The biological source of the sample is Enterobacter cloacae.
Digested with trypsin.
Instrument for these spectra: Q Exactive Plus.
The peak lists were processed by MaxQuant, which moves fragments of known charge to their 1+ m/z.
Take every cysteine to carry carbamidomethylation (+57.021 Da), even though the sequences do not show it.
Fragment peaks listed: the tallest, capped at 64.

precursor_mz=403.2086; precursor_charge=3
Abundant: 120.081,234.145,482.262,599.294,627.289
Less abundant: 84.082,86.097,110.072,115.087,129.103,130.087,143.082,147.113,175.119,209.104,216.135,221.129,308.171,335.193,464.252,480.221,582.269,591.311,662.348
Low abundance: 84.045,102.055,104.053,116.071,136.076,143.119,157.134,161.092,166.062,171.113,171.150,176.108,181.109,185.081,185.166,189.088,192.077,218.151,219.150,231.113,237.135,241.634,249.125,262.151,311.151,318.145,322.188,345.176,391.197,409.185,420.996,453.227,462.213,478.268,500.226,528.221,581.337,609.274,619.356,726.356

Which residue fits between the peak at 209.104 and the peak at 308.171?
Delta = 99.067; match: valine (V) (residue mass 99.068).

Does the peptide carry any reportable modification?
None.

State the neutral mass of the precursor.
By the relation M = (m/z − 1.00728) × 3, M is 1206.604 Da.

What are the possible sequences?
AHVGDFVFTSK
Match confidence: 99%
Not ruled out: none found

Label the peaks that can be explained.
Imm-F = 120.081; y4 = 482.262; b6 = 627.289; a6 = 599.294; y2 = 234.145; b5 = 480.221; y3 = 335.193; b2 = 209.104; y1-H2O = 129.103; y1 = 147.113; Imm-K-NH3 = 84.082; Imm-H = 110.072; b3 = 308.171; y4-H2O = 464.252; y1-NH3 = 130.087; internal FT-CO = 221.129; y2-H2O = 216.135; b5-H2O = 462.213; y4++ = 241.634; internal FT-H2O = 231.113; internal HV = 237.135; b7 = 726.356; internal HVGD = 409.185; internal FT = 249.125; internal TS-CO = 161.092; b6-H2O = 609.274; a2 = 181.109; internal TS = 189.088

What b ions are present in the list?
b2, b3, b5, b6 and b7.

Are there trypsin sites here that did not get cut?
No site was missed.

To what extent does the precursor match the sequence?
Taking 403.2084 as the calculated m/z, the error equals +0.5 ppm.